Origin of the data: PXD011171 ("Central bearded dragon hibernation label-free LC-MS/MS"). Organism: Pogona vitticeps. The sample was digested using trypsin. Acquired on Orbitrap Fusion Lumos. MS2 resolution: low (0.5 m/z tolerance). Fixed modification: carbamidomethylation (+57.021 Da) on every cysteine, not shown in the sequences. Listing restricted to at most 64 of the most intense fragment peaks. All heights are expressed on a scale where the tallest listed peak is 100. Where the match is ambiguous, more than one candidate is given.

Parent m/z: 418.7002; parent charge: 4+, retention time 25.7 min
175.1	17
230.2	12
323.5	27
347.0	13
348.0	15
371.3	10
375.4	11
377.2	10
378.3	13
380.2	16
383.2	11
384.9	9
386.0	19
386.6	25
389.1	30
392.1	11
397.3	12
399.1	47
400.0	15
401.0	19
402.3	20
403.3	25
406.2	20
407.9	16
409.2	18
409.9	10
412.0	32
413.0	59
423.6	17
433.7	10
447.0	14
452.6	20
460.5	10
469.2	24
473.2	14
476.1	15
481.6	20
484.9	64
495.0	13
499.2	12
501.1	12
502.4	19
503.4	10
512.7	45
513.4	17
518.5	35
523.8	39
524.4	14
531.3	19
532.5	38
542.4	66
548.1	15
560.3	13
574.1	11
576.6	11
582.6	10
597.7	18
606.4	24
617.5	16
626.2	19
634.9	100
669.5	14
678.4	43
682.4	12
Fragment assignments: 175.1: y1+, 402.3: y3+, 531.3: y4+, 484.9: y8++, 542.4: y9++, 606.4: y10++, 634.9: y11++, 678.4: y12++, 230.2: b2+
Suggested sequence: TQSSGQDGRSHEQVR [99%]
Chemical formula: C64H106N26O27; Error: -0.2 ppm; Share of listed intensity explained: 26%; Bonds covered: 9 of 14; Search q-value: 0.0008; Protein match: Phosphatidylinositol 4-phosphate 5-kinase type-1 gamma isoform X1 (PIP5K1C, A0ABM5ELM6); Species: Pogona vitticeps; Precursor neutral mass: 1670.772 Da; Residues whose order the peaks leave open: T1-Q2, G8-H11, Q13-V14